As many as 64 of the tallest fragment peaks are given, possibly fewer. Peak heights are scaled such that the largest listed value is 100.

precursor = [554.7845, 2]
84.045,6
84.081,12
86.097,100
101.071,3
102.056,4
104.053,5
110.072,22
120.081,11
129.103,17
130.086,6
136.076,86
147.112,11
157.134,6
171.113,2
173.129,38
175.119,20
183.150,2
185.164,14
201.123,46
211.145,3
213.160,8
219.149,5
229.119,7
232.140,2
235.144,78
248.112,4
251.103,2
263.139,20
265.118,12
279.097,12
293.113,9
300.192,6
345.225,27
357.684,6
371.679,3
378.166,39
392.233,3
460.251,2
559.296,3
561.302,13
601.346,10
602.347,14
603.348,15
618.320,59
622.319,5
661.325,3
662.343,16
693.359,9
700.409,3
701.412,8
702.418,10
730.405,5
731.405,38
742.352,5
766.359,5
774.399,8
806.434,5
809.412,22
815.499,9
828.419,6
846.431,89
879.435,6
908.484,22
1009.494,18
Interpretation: VYDLGTDLGR, 0.99
Modified residues: none
Precursor error: -1.4 ppm
Bonds covered: 9 of 9
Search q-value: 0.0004
Neutral mass: 1107.554 Da
Order taken from the database: none
Assigned peaks:
| m/z | ion |
|---|---|
| 86.097 | imm. L/I |
| 136.076 | imm. Y |
| 171.113 | int. LG |
| 175.119 | y1 |
| 201.123 | int. DL-CO |
| 229.119 | int. DL |
| 232.140 | y2 |
| 235.144 | a2 |
| 251.103 | int. YD-CO |
| 263.139 | b2 |
| 279.097 | int. YD |
| 345.225 | y3 |
| 378.166 | b3 |
| 460.251 | y4 |
| 561.302 | y5 |
| 618.320 | y6 |
| 731.405 | y7 |
| 828.419 | y8-H2O |
| 846.431 | y8 |
| 1009.494 | y9 |

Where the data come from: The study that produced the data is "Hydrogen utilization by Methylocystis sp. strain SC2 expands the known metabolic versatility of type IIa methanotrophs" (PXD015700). Organism(s): Methylocystis hydrogenophila. The sample: strain: SC2; material: cells. Enzyme: trypsin. Spectra from Q Exactive.